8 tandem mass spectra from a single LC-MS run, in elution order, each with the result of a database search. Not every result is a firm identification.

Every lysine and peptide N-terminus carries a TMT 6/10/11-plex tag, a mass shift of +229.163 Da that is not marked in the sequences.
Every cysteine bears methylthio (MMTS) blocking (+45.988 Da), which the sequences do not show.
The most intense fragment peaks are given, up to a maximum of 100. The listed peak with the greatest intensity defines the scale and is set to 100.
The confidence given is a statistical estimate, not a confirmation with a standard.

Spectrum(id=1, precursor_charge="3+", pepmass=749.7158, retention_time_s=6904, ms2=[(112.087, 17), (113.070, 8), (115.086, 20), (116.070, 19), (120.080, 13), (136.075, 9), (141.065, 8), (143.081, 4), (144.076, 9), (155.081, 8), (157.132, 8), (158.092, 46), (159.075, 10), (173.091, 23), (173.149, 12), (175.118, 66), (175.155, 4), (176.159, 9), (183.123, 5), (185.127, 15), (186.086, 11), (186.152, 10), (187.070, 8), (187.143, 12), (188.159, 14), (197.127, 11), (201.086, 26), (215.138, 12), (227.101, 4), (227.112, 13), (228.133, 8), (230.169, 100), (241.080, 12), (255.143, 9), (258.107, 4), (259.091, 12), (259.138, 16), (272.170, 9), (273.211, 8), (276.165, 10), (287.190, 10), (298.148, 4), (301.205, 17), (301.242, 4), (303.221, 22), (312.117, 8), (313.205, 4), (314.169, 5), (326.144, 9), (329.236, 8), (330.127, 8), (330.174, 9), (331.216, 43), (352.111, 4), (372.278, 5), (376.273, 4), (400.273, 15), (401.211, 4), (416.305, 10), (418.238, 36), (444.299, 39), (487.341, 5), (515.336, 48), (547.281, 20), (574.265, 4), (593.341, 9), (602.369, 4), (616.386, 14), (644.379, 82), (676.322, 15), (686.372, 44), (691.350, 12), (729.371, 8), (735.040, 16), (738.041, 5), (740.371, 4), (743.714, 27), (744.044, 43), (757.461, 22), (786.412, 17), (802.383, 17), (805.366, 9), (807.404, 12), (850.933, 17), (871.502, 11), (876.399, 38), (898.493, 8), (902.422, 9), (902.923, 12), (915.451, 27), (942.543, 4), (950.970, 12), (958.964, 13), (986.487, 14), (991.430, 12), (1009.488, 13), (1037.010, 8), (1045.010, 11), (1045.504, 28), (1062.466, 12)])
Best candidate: TLAEINASRADAEEEAATR
Match confidence: 0.99
Next best: none
Theoretical neutral mass: 2246.1342 Da
Matched intensity: 75%
Cleavages seen: 17 of 18
From protein: Cytoplasmic dynein 1 intermediate chain 2 (Dync1i2, Q62871)
Protein positions: 617-635
Observed mass: 2246.126 Da
Peaks accounted for:
230.169: whole tag
644.379: b(4)
175.118: y(1)
515.336: b(3)
158.092: y(1)-17
686.372: b(11)(2+)
744.044: precursor-17(3+)
331.216: b(1)
444.299: b(2)
876.399: y(8)
418.238: y(4)
743.714: precursor-18(3+)
915.451: b(15)(2+)
201.086: int AE
173.091: int AT
303.221: a(1)
757.461: b(5)
115.086: int AA-28
547.281: y(5)
112.087: imm. R-17
786.412: b(13)(2+)
850.933: b(14)(2+)
802.383: y(15)(2+)
259.138: y(2)-17
185.127: int LA
676.322: y(6)
616.386: a(4)
986.487: b(17)(2+)
958.964: y(18)(2+)
950.970: b(16)(2+)
902.923: y(17)(2+) iso1
259.091: int EE
1062.466: y(10)
991.430: y(9)
241.080: int EE-18
186.086: int NA
871.502: b(6)
159.075: int AS
276.165: y(2)
416.305: a(2)
805.366: y(7)
902.422: y(17)(2+)
330.174: y(3)-17
593.341: b(9)(2+)
312.117: int AEE-18
141.065: int AS-18
1037.010: b(18)(2+)
187.070: int AD
157.132: int LA-28
228.133: int IN
330.127: int AEE
155.081: int AT-18
487.341: a(3)
314.169: int LAE
942.543: b(7)
401.211: y(4)-17
258.107: int ADA
143.081: int AA

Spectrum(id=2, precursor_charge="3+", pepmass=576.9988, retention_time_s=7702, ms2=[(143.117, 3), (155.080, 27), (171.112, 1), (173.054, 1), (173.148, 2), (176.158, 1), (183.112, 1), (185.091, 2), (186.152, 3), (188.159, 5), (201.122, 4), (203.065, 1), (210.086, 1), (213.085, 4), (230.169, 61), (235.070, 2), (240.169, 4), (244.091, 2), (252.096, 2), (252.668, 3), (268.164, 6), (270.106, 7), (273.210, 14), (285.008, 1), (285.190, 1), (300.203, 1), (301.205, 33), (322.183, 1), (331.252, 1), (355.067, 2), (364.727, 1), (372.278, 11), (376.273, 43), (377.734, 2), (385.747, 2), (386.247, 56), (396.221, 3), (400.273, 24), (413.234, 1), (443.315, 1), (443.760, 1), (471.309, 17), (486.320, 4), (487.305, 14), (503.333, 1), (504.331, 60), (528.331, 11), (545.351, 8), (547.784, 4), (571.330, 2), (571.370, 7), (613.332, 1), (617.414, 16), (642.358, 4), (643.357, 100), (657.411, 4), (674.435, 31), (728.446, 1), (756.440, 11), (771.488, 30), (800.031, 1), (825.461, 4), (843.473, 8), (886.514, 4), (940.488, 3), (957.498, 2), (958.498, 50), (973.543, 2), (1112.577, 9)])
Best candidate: LTGTYSIM[Oxidation]IQK
Match confidence: 0.50
Next best: another sequence or form (0.50)
Observed mass: 1727.975 Da
Peaks accounted for:
230.169: whole tag
504.331: y(2)
376.273: y(1)
617.414: y(3)
487.305: y(2)-17
1112.577: b(8)
486.320: y(2)-18
252.668: y(2)(2+)
571.330: precursor-17(3+)

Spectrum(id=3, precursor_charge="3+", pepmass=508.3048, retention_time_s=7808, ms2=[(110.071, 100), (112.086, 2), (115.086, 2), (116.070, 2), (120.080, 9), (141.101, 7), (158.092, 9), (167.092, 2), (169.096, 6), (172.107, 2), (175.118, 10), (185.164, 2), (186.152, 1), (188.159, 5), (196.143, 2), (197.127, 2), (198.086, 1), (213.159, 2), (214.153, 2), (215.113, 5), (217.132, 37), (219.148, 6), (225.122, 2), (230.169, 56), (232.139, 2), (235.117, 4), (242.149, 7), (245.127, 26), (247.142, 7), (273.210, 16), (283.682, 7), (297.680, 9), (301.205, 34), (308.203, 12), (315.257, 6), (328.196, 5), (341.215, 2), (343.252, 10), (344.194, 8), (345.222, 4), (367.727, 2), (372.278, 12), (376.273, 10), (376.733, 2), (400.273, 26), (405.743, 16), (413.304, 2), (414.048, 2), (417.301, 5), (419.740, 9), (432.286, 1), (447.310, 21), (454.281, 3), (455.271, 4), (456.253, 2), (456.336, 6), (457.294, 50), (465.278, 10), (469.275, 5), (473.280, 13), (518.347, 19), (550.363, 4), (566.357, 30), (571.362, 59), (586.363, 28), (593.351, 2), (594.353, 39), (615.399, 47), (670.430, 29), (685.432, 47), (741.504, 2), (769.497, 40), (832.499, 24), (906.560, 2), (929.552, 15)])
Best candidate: AVGHPFVIQLGR
Match confidence: 0.99
Next best: none
Theoretical neutral mass: 1521.8983 Da
Matched intensity: 67%
Cleavages seen: 11 of 11
Observed mass: 1521.893 Da
Peaks accounted for:
110.071: imm. H
230.169: whole tag
457.294: b(3)
685.432: y(6)
594.353: b(4)
217.132: int PF-28
301.205: b(1)
566.357: a(4)
586.363: y(5)
400.273: b(2)
245.127: int PF
832.499: y(7)
273.210: a(1)
929.552: y(8)
473.280: y(4)
372.278: a(2)
175.118: y(1)
465.278: y(8)(2+)
297.680: b(4)(2+)
419.740: b(6)(2+)
120.080: imm. F
158.092: y(1)-17
344.194: int PFV
242.149: int IQ
247.142: int FV
219.148: int FV-28
328.196: y(3)-17
469.275: b(7)(2+)
215.113: y(2)-17
345.222: y(3)
235.117: int HP
455.271: y(4)-18
456.253: y(4)-17
185.164: int VI-28
232.139: y(2)
112.086: imm. R-17
214.153: int IQ-28
213.159: int VI
341.215: int VIQ

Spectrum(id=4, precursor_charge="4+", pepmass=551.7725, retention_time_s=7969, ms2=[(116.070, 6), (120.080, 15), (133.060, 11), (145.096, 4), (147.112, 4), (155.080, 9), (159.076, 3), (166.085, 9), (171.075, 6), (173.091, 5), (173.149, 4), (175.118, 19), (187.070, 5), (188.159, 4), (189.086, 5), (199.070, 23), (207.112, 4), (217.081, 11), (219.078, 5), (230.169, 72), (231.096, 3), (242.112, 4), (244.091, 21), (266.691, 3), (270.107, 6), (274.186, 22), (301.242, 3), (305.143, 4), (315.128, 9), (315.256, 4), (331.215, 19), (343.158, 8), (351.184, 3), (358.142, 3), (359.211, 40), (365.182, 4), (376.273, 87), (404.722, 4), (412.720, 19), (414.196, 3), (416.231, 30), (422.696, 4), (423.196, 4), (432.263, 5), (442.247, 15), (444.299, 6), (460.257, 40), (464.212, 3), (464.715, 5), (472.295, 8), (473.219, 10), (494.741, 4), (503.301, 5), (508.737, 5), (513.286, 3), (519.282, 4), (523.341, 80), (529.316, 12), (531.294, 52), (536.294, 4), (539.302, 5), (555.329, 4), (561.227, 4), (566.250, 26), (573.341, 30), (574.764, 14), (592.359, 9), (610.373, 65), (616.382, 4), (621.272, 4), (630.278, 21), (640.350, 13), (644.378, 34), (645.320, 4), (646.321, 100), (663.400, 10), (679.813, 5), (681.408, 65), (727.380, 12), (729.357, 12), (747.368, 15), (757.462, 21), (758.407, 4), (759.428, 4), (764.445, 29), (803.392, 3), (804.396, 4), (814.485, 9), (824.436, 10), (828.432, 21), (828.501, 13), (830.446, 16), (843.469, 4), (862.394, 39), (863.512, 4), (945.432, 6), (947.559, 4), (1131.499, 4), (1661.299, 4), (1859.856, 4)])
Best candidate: ETADTDTADQVM[Oxidation]ASFK
Match confidence: 0.99
Next best: none
Theoretical neutral mass: 2203.0720 Da
Matched intensity: 62%
Cleavages seen: 10 of 15
Observed mass: 2203.061 Da
Peaks accounted for:
646.321: b(4)
376.273: y(1)
523.341: y(2)
230.169: whole tag
681.408: y(4)
610.373: y(3)
531.294: b(3)
359.211: b(1)
460.257: b(2)
862.394: b(6)
764.445: y(5)-64
199.070: int DT-18
244.091: int DQ
331.215: a(1)
120.080: imm. F
747.368: b(5)
442.247: b(2)-18
729.357: y(11)(2+)
217.081: int DT
663.400: y(4)-18
155.080: int TA-18
592.359: y(3)-18
315.128: int ADQ
343.158: int DQV
945.432: b(7)-18
432.263: a(2)
219.078: int M[Oxidation]A
173.091: int TA
187.070: int AD
503.301: a(3)
189.086: int DT-28
145.096: int TA-28
1131.499: b(9)-18
863.512: y(6)-64
519.282: y(7)-18(2+)
513.286: b(3)-18
159.076: int AS
414.196: int ADQV

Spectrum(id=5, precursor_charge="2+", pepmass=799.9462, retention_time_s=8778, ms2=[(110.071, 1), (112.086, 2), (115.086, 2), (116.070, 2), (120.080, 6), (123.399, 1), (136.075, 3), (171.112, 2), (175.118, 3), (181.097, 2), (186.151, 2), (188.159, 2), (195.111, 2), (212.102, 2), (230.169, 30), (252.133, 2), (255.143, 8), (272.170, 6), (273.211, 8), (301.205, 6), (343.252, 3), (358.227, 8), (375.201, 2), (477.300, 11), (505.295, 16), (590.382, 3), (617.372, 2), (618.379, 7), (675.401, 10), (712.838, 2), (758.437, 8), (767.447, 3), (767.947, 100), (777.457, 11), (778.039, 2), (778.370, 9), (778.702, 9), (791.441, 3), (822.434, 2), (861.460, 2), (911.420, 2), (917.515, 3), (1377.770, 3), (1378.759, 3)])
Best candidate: AGFIGM[Oxidation]PPPTLPR
Match confidence: 0.99
Next best: none
Theoretical neutral mass: 1597.8853 Da
Matched intensity: 80%
Cleavages seen: 8 of 12
From protein: Rho guanine nucleotide exchange factor 2 (Arhgef2, Q5FVC2)
Protein positions: 627-639
Observed mass: 1597.878 Da
Peaks accounted for:
767.947: precursor-64(2+)
230.169: whole tag
505.295: b(3)
477.300: a(3)
777.457: y(7)
675.401: b(5)
273.211: a(1)
255.143: y(2)-17
758.437: b(6)-64
358.227: b(2)
618.379: b(4)
301.205: b(1)
120.080: imm. F
272.170: y(2)
917.515: y(9)-64
175.118: y(1)
590.382: a(4)
791.441: precursor-17(2+)
822.434: b(6)
375.201: int GFIG
112.086: imm. R-17

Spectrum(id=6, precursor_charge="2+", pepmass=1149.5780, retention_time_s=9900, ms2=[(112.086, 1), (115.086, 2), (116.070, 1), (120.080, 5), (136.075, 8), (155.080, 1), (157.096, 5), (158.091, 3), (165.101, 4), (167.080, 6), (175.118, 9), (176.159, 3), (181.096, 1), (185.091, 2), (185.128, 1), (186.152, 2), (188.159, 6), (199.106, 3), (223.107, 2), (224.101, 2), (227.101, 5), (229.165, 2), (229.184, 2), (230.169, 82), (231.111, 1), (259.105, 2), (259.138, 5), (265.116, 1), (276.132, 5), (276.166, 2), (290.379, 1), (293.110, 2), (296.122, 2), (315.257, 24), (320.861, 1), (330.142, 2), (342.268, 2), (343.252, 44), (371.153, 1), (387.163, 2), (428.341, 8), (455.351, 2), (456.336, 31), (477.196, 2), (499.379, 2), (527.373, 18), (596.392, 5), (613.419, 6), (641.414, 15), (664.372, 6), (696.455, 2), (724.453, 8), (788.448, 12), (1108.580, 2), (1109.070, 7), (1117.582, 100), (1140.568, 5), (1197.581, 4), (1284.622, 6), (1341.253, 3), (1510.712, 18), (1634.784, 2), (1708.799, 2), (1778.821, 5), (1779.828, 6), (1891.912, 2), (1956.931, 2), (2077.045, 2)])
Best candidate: LIANM[Oxidation]PESGPSYEFQLTR
Match confidence: 0.99
Next best: none
Theoretical neutral mass: 2297.1565 Da
Matched intensity: 87%
Cleavages seen: 11 of 17
Observed mass: 2297.141 Da
Peaks accounted for:
1117.582: precursor-64(2+)
230.169: whole tag
343.252: b(1)
456.336: b(2)
315.257: a(1)
527.373: b(3)
1510.712: y(13)
641.414: b(4)
788.448: b(5)
175.118: y(1)
724.453: b(5)-64
136.075: imm. Y
428.341: a(2)
613.419: a(4)
664.372: y(5)
1779.828: y(16)-64 iso1
1284.622: y(11)
167.080: int PS-18
259.138: y(2)-17
157.096: int PS-28
120.080: imm. F
1778.821: y(16)-64
1140.568: y(9)
227.101: int PE
276.132: int FQ
1197.581: y(10)
199.106: int PE-28
158.091: y(1)-17
1891.912: b(15)-18
293.110: int YE
1634.784: b(13)
185.091: int PS
499.379: a(3)
477.196: int PSYE
276.166: y(2)
371.153: int PESG
155.080: int GP
265.116: int YE-28
112.086: imm. R-17
185.128: int IA

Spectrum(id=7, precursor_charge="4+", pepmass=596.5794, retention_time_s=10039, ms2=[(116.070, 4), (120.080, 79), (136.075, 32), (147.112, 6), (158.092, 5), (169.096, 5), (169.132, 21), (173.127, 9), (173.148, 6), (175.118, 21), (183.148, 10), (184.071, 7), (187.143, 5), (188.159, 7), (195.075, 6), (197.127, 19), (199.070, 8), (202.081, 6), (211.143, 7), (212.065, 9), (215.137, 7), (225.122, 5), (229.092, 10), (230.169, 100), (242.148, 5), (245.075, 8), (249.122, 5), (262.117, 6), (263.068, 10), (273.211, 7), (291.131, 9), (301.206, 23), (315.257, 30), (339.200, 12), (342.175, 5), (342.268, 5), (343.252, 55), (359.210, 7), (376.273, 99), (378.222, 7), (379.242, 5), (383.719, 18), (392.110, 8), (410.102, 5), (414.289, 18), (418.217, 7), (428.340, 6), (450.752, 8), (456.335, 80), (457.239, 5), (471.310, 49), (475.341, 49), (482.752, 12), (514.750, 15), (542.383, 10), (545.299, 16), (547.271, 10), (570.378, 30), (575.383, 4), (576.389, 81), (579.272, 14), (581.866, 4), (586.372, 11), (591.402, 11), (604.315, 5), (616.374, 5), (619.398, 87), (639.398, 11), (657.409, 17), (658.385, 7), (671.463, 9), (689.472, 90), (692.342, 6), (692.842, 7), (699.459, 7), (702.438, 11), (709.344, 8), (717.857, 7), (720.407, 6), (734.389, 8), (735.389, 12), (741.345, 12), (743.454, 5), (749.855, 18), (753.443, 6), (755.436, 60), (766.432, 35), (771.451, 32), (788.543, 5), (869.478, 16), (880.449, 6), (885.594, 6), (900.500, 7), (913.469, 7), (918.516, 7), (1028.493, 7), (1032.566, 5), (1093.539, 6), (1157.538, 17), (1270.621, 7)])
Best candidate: ILYM[Oxidation]M[Oxidation]DEINNPVLTVK
Match confidence: 0.99
Next best: none
Theoretical neutral mass: 2382.2944 Da
Matched intensity: 54%
Cleavages seen: 14 of 15
Observed mass: 2382.288 Da
Peaks accounted for:
230.169: whole tag
376.273: y(1)
689.472: y(4)
619.398: b(3)
576.389: y(3)
456.335: b(2)
343.252: b(1)
475.341: y(2)
766.432: b(4)
136.075: imm. Y
315.257: a(1)
169.132: int PV-28
197.127: int PV
1157.538: b(7)
591.402: a(3)
702.438: b(4)-64
229.092: int NN
263.068: int M[Oxidation]D
671.463: y(4)-18
392.110: int M[Oxidation]DE
245.075: int DE
1028.493: b(6)
913.469: b(5)
215.137: int LT
1270.621: b(8)
885.594: y(6)
1093.539: b(7)-64
428.340: a(2)
410.102: int M[Oxidation]M[Oxidation]D
788.543: y(5)
187.143: int LT-28
342.175: int INN

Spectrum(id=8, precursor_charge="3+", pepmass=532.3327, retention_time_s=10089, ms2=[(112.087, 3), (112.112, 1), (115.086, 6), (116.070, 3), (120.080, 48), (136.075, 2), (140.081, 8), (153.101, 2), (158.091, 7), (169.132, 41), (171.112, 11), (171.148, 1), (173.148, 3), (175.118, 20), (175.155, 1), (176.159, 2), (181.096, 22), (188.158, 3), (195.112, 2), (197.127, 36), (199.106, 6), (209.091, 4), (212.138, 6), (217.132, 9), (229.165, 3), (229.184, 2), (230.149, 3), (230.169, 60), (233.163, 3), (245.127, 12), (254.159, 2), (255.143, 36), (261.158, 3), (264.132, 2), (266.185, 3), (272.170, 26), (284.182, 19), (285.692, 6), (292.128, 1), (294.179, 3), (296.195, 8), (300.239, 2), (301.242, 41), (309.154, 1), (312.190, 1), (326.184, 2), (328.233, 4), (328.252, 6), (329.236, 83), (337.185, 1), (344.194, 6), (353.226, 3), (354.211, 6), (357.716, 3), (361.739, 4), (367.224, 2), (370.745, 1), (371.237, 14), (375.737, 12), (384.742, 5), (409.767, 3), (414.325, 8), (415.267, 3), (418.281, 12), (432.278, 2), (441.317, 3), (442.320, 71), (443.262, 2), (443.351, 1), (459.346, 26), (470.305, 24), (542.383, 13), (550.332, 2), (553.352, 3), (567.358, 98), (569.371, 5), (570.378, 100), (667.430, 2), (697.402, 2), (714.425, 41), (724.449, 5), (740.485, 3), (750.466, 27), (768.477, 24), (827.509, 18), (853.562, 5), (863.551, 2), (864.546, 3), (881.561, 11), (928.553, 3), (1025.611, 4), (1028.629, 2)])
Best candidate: VLQPTIFPVVPR
Match confidence: 0.99
Next best: none
Theoretical neutral mass: 1593.9809 Da
Matched intensity: 86%
Cleavages seen: 11 of 11
Observed mass: 1593.976 Da
Peaks accounted for:
570.378: b(3)
567.358: y(5)
329.236: b(1)
442.320: b(2)
230.169: whole tag
120.080: imm. F
301.242: a(1)
169.132: int PV-28
714.425: y(6)
255.143: y(2)-17
197.127: int PV
750.466: b(5)-18
272.170: y(2)
470.305: y(4)
768.477: b(5)
181.096: int PT-18
175.118: y(1)
284.182: y(5)(2+)
827.509: y(7)
371.237: y(3)
542.383: a(3)
245.127: int FP
881.561: b(6)
171.112: int PT-28
217.132: int FP-28
414.325: a(2)
296.195: int PVV
158.091: y(1)-17
344.194: int FPV
199.106: int PT
354.211: y(3)-17
853.562: a(6)
1025.611: y(9)
233.163: int IF-28
553.352: b(3)-17
928.553: y(8)
353.226: y(3)-18
112.087: imm. R-17
357.716: y(6)(2+)
740.485: a(5)
261.158: int IF
294.179: int PTI-18
254.159: y(2)-18
1028.629: b(7)
863.551: b(6)-18
550.332: y(5)-17
443.262: int FPVV
667.430: b(4)
697.402: y(6)-17
312.190: int PTI

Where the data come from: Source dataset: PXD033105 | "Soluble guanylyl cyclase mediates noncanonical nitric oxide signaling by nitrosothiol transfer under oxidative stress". Organisms in this study: Mus musculus and Rattus norvegicus. Digestion protease: trypsin. The spectra were recorded on Q Exactive HF.